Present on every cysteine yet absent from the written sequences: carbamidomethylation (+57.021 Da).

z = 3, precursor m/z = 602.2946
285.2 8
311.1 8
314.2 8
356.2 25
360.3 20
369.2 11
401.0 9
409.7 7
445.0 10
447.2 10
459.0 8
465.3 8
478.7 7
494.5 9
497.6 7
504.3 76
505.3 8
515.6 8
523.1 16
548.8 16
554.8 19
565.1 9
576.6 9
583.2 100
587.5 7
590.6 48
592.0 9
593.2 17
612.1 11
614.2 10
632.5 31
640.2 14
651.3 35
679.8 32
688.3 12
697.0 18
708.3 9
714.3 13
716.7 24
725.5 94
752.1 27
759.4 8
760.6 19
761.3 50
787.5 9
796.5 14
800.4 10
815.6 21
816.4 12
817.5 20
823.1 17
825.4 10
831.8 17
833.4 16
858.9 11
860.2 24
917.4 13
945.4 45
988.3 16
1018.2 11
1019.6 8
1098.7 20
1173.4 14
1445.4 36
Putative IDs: {"AAAAAGGLGGYGAGQQGSGQR": "99%"}
Mods: none | Elemental formula: C73H117N27O27 | Mass error: +0.4 ppm | Intensity explained: 64% | Bond coverage: 16 of 20 | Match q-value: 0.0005
Peak identities: 285.2: b4, 356.2: b5, 360.3: y3, 409.7: y8++, 445.0: y9++, 447.2: y4, 504.3: y5, 505.3: y5 isotope, 523.1: b14++, 554.8: y11++, 583.2: y12++ or b8, 587.5: b15++, 612.1: y13++, 614.2: y6-H2O, 632.5: y6, 640.2: b9, 651.3: b16++, 679.8: b17++, 697.0: y15++, 714.3: b18-H2O++, 725.5: y16++, 752.1: b19++ or y17-H2O++, 760.6: y7, 761.3: y17++, 787.5: y18-H2O++, 796.5: y18++, 800.4: y8-NH3, 817.5: y8, 823.1: y19-H2O++, 831.8: y19++, 917.4: b12, 945.4: y10

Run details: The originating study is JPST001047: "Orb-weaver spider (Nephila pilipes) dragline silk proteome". Taxonomy: Nephila pilipes. Sample conditions: material: dragline silk. The peptides come from proteins digested with trypsin. The data come from LTQ Orbitrap. Fragment masses are of low resolution, good to about 0.5 m/z.